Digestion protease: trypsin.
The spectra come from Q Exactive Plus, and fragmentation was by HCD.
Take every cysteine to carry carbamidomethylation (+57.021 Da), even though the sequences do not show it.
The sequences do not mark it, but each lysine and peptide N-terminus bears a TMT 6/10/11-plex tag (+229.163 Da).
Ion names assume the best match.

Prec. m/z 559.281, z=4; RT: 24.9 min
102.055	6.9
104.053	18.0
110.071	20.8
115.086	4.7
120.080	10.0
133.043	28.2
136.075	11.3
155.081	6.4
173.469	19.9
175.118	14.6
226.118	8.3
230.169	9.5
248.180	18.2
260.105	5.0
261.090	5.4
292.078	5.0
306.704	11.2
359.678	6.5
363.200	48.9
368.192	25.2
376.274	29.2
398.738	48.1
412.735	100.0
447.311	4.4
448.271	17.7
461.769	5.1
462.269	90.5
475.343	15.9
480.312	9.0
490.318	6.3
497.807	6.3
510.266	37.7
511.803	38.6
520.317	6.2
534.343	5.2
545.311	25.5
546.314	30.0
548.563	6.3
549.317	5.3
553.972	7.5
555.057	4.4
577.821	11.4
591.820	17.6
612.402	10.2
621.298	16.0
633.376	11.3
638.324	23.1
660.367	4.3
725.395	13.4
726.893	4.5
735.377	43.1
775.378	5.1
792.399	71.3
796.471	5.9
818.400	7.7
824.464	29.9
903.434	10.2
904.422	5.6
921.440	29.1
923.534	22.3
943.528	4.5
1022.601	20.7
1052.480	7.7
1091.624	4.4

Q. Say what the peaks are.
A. 175.118 y_1 +R | 363.200 y_3 +ST | 510.266 y_4 +F | 638.324 y_5 +Q | 735.377 y_6 +P | 368.192 y_6(2+) | 792.399 y_7 +G | 921.440 y_8 +E | 1052.480 y_9 +M | 480.312 b_2 +LH | 725.395 b_5 +MGG | 824.464 b_6 +V | 412.735 b_6(2+) | 923.534 b_7 +V | 462.269 b_7(2+) | 1022.601 b_8 +V | 511.803 b_8(2+) | 591.820 b_9(2+) +C | 621.298 y_5-NH3 | 359.678 y_6-NH3(2+) | 775.378 y_7-NH3 | 903.434 y_8-H2O | 904.422 y_8-NH3 | 796.471 a_6 | 155.081 internal-GP | 226.118 internal-PQ | 260.105 internal-VC | 261.090 internal-ME | 292.078 internal-CM | 102.055 immonium E | 104.053 immonium M | 110.071 immonium H | 120.080 immonium F | 133.043 immonium C(cam) | 230.169 whole tag

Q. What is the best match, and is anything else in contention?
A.
1. LHMGGVVVCMEGPQFSTR, probability 99%

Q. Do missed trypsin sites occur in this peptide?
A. None were missed.

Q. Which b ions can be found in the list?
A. b2, b5, b6, b7, b8 and b9.

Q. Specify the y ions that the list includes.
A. y1, y3, y4, y5, y6, y7, y8 and y9.

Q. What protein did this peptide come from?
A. S-methyl-5'-thioadenosine phosphorylase (CTHT_0044080, G0S904, Chaetomium thermophilum), residues 165 to 182.